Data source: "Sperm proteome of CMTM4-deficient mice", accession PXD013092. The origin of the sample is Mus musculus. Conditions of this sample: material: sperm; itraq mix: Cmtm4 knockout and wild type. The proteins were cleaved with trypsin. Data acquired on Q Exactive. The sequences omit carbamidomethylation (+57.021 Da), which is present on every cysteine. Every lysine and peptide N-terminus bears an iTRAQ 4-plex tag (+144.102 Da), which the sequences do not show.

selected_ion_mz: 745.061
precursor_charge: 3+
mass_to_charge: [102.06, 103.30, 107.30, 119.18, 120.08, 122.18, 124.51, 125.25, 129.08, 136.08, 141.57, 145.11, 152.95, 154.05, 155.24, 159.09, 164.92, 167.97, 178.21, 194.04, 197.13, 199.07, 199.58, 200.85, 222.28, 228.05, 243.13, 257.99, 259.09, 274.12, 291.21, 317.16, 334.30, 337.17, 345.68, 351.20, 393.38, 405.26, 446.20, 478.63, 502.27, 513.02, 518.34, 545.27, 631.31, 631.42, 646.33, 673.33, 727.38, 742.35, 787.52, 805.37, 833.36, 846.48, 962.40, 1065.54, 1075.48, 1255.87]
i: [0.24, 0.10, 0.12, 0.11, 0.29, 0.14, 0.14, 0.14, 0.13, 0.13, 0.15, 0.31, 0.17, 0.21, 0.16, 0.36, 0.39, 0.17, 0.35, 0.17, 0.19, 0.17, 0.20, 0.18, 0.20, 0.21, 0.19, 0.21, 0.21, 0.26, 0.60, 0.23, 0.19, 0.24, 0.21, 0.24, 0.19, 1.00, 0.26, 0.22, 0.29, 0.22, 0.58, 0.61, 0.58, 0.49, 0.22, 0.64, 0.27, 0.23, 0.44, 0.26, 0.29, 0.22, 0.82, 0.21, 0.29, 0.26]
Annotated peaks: 291.21: y1+ | 405.26: y2+ | 518.34: y3+ | 631.42: y4+ | 787.52: y6+ | 317.16: b2+ | 446.20: b3+ | 545.27: b4+ | 673.33: b5+ | 833.36: b6+ | 962.40: b7+ | 1075.48: b8+ | 805.37: a6+ | 102.06: Imm-E | 145.11: tag ion
Assignment: GDEVQCEIEELGVIINK
Match confidence: 99%
Monoisotopic mass: 2232.1551 Da | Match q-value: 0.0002 | From protein: Oxaloacetate tautomerase Fahd2a, mitochondrial (Fahd2a, Q3TC72) | Taxon: Mus musculus